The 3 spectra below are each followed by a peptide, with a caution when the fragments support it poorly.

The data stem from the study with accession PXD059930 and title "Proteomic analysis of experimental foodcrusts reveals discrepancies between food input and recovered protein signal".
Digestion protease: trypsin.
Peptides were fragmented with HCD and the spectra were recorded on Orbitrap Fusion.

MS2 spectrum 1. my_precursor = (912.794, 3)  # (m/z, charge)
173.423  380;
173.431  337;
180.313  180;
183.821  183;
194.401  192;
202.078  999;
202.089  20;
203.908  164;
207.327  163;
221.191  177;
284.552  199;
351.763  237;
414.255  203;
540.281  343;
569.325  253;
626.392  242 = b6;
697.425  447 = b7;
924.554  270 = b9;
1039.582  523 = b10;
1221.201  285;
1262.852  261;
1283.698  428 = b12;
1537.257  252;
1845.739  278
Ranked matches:
* KGVEIVAINDPFIDLDYM[+15.9949]VYMFK - speculative
* KGVEIVAINDPFIDLDYMVYM[+15.9949]FK - speculative
Same sequence; the site is what is uncertain.

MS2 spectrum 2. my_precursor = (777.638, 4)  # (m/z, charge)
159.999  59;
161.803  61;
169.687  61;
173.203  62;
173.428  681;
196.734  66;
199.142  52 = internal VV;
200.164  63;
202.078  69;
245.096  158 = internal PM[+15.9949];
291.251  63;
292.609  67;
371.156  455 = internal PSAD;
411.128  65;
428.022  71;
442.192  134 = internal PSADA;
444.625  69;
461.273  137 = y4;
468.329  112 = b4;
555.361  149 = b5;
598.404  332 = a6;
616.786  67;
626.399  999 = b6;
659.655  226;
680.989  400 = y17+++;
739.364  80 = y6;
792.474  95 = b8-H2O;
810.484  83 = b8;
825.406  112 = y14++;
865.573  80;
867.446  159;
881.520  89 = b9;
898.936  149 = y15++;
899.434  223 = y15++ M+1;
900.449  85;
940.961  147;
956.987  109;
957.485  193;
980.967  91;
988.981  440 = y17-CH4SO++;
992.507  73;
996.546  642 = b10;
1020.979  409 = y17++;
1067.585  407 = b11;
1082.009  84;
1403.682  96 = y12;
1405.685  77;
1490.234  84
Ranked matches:
* RVVISAPSADAPM[+15.9949]FVM[+15.9949]GVNHEKYDNSLK - good
PTMs: oxidation on M13 and oxidation on M16

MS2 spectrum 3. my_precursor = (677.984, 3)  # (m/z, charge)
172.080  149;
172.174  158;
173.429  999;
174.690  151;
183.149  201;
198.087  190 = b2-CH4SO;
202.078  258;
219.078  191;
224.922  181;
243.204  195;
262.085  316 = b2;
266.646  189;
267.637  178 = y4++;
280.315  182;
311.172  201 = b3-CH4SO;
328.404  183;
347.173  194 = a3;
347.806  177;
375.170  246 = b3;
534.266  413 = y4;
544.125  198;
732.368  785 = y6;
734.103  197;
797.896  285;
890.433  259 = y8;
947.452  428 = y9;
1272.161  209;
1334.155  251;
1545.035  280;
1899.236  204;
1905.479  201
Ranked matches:
* M[+15.9949]NILGHM[+15.9949]QQGGTPTPFDR - good
PTMs: oxidation on M1 and oxidation on M7